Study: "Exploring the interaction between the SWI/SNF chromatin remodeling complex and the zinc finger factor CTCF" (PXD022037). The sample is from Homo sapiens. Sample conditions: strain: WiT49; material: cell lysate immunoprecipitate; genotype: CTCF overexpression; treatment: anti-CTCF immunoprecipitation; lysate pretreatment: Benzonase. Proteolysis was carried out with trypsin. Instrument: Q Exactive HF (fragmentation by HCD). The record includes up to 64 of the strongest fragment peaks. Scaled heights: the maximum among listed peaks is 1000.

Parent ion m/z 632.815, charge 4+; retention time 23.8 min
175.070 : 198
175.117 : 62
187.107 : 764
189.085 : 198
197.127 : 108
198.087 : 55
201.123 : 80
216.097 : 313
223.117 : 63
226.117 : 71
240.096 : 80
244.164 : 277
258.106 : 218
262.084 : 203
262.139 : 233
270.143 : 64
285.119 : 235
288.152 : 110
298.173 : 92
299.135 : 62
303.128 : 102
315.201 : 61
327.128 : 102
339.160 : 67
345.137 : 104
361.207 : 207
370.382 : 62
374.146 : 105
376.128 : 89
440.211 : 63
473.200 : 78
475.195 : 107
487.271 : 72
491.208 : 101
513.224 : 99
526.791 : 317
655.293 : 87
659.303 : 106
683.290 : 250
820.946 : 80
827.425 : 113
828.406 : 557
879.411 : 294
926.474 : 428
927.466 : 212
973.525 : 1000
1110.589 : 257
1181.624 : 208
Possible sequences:
1) SVTSSSQPVTC[+57.0215]NVAHPATNTKVDK (prob. 90%)
Elemental formula: C104H174N32O39S | Matched intensity: 68% | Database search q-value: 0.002 | Measured neutral mass: 2527.231 Da | Specificity: one end was not made by the enzyme | Residues whose order the peaks leave open: S1-V2, S4-Q7, P8-V9, T10-V13, P16-K21, D23-K24
Assigned peaks:
ion	m/z
y9+	973.525
b2+	187.107
y15++	828.406
y17++	926.474
SQ internal	216.097
y10+	1110.589
SSQ-H2O internal	285.119
y2+	262.139
y11+	1181.624
y3+	361.207
TC[+57.0215] internal	262.084
SS internal	175.070
TS internal	189.085
b3+	288.152
PV internal	197.127
VTC[+57.0215]N internal	475.195
b7-H2O+	659.303
C[+57.0215]NV internal	374.146
SSQ internal	303.128
PVT internal	298.173
TC[+57.0215]N internal	376.128
VT internal	201.123
y9++	487.271
QP internal	226.117
b3-H2O+	270.143
SQ-H2O internal	198.087